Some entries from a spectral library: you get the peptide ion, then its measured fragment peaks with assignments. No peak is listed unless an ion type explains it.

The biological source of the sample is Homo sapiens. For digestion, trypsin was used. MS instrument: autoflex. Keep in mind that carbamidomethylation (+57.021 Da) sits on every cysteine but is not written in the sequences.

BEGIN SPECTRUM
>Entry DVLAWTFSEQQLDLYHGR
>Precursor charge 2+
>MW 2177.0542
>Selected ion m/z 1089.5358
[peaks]
328.188:32 b3
399.222:66 b4
532.261:100 y4
557.307:24 a5
585.303:44 b5
645.341:24 y5
760.374:21 y6
833.416:20 b7
873.454:51 y7
925.934:25 y15²⁺
982.490:69 y16²⁺
1001.514:24 y8
1081.003:25 precursor-NH3²⁺
1305.597:28 b11
1345.661:82 y11
1516.667:33 b13-NH3
1575.773:21 y13-H2O
1593.772:22 y13
END SPECTRUM
Estimated probability: 99%

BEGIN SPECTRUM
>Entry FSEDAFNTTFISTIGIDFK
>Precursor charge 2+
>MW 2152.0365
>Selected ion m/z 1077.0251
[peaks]
294.179:34 y2
409.203:25 y3
479.171:55 b4
532.195:29 b5-H2O
550.211:36 b5
579.310:51 y5
692.397:57 y6
697.281:87 b6
793.436:20 y7
880.479:100 y8
993.557:54 y9
995.404:24 b9-H2O
1068.033:21 precursor-H2O²⁺
1068.510:87 precursor-NH3²⁺
1273.571:27 b11
1456.770:20 y13
END SPECTRUM
Estimated probability: 99%

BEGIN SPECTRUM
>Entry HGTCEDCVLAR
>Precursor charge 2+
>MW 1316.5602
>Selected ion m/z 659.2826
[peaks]
268.139:24 a3
391.126:11 internal-TCE
458.300:30 y4
650.279:100 precursor-H2O²⁺
650.771:15 precursor-NH3²⁺
733.381:27 y6
860.251:20 b7
862.402:20 y7
1105.461:20 y9-H2O
1123.488:50 y9
1180.499:74 y10
END SPECTRUM
Estimated probability: 99%